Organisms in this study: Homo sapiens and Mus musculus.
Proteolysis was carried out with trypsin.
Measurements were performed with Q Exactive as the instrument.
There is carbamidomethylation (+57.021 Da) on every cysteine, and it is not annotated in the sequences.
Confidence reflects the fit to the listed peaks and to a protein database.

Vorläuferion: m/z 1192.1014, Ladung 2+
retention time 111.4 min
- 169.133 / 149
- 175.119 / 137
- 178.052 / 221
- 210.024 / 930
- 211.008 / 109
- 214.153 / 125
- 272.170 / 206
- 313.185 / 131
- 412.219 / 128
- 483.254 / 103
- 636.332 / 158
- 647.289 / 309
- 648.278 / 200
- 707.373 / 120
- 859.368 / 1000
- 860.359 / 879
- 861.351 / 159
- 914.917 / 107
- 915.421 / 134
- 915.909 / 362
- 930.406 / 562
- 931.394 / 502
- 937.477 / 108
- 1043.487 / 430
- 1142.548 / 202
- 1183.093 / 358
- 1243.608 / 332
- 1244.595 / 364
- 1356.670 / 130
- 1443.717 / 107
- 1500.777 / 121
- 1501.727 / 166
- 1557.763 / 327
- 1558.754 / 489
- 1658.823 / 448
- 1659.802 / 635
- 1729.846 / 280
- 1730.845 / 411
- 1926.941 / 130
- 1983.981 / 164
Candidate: not identified
Measured neutral mass: 2382.188 Da